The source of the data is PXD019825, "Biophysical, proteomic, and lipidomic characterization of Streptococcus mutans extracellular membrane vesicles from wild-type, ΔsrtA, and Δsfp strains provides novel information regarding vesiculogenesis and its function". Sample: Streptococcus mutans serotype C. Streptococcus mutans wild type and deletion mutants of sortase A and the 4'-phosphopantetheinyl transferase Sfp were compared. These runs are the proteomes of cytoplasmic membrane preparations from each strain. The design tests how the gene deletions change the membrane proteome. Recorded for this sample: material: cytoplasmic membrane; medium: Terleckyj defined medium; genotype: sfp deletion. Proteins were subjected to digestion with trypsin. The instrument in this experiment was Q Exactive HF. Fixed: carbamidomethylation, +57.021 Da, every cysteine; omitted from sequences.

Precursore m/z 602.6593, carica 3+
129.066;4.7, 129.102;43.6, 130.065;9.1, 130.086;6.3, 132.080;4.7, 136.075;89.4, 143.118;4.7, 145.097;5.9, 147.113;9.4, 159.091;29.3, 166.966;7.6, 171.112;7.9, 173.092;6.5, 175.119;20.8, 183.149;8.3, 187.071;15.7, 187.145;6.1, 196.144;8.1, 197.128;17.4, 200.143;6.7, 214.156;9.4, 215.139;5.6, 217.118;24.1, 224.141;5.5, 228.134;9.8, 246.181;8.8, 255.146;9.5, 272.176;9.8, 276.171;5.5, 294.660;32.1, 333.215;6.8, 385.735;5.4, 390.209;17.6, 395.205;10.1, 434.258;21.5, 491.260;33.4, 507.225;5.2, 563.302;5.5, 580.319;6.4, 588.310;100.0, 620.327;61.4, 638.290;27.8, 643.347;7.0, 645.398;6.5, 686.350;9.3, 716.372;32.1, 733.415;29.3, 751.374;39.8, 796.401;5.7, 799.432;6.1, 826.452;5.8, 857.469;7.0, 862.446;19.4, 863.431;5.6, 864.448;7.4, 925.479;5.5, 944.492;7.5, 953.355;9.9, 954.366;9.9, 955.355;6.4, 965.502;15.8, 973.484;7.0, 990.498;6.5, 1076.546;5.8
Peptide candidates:
- QLFKEGLQEIGETSVK | 0.99
Chemical formula: C80H132N20O27
Monoisotopic mass: 1804.9571 Da
Precursor error: -0.6 ppm
Explained intensity: 29%
Cleavages seen: 9 of 15
Protein match: Peptide ABC transporter substrate-binding protein (IGS65_006550, A0AAX1K1D8)
Order not shown by the fragments: Q1-L7
Ion assignments:
129.066;4.7 [unassigned], 129.102;43.6 [y1-H2O], 130.065;9.1 [unassigned], 130.086;6.3 [y1-NH3], 132.080;4.7 [unassigned], 136.075;89.4 [unassigned], 143.118;4.7 [unassigned], 145.097;5.9 [unassigned], 147.113;9.4 [y1], 159.091;29.3 [unassigned], 166.966;7.6 [unassigned], 171.112;7.9 [unassigned], 173.092;6.5 [unassigned], 175.119;20.8 [unassigned], 183.149;8.3 [unassigned], 187.071;15.7 [unassigned], 187.145;6.1 [unassigned], 196.144;8.1 [unassigned], 197.128;17.4 [unassigned], 200.143;6.7 [unassigned], 214.156;9.4 [a2], 215.139;5.6 [unassigned], 217.118;24.1 [unassigned], 224.141;5.5 [b2-H2O], 228.134;9.8 [unassigned], 246.181;8.8 [y2], 255.146;9.5 [unassigned], 272.176;9.8 [unassigned], 276.171;5.5 [unassigned], 294.660;32.1 [unassigned], 333.215;6.8 [y3], 385.735;5.4 [unassigned], 390.209;17.6 [unassigned], 395.205;10.1 [unassigned], 434.258;21.5 [y4], 491.260;33.4 [unassigned], 507.225;5.2 [unassigned], 563.302;5.5 [y5], 580.319;6.4 [unassigned], 588.310;100.0 [unassigned], 620.327;61.4 [y6], 638.290;27.8 [unassigned], 643.347;7.0 [unassigned], 645.398;6.5 [unassigned], 686.350;9.3 [b6-NH3], 716.372;32.1 [y7-NH3], 733.415;29.3 [y7], 751.374;39.8 [unassigned], 796.401;5.7 [unassigned], 799.432;6.1 [b7-NH3], 826.452;5.8 [unassigned], 857.469;7.0 [unassigned], 862.446;19.4 [y8], 863.431;5.6 [unassigned], 864.448;7.4 [unassigned], 925.479;5.5 [unassigned], 944.492;7.5 [unassigned], 953.355;9.9 [unassigned], 954.366;9.9 [unassigned], 955.355;6.4 [unassigned], 965.502;15.8 [unassigned], 973.484;7.0 [y9-NH3], 990.498;6.5 [y9], 1076.546;5.8 [unassigned]